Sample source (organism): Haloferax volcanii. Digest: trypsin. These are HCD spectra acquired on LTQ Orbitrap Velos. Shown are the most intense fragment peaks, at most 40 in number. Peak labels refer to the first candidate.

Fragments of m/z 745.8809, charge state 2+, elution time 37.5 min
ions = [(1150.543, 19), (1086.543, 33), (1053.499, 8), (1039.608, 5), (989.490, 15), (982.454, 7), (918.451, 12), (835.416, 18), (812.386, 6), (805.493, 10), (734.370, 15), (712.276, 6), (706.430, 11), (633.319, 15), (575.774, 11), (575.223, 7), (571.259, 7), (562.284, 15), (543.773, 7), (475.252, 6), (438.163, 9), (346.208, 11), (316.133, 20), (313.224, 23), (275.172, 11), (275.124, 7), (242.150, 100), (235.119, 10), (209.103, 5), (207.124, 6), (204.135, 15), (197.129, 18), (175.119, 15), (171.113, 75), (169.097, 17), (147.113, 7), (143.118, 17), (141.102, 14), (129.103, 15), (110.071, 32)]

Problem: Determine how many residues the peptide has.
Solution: A total of 16 residues.

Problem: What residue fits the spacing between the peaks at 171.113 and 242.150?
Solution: With a residue mass of 71.037, alanine (A) matches the gap of 71.037.

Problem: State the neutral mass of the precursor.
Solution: 1489.747 Da, the result of (m/z minus 1.00728) times 2.

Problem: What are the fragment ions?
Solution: 129.10 -> y1-H2O, 141.10 -> int. PA-CO, 143.12 -> a2, 147.11 -> y1, 169.10 -> int. PA, 171.11 -> b2, 197.13 -> int. VP, 204.14 -> y2, 242.15 -> b3, 275.17 -> y3, 316.13 -> int. PAM(ox), 346.21 -> y4, 475.25 -> y5, 543.77 -> y12-CH4SO++, 562.28 -> y6, 575.77 -> y12++, 633.32 -> y7, 734.37 -> y8, 835.42 -> y9, 918.45 -> y10-CH4SO, 982.45 -> y10, 989.49 -> y11-CH4SO, 1053.50 -> y11, 1086.54 -> y12-CH4SO, 1150.54 -> y12

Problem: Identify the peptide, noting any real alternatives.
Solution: LGAVPAM(ox)TTASEAAGK [firm, 99%]

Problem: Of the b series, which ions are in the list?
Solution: b2 and b3.

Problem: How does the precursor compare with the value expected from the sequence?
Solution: With a calculated m/z of 745.8796, the error comes to +1.7 ppm.

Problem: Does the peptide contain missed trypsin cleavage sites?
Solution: Missed sites: 0.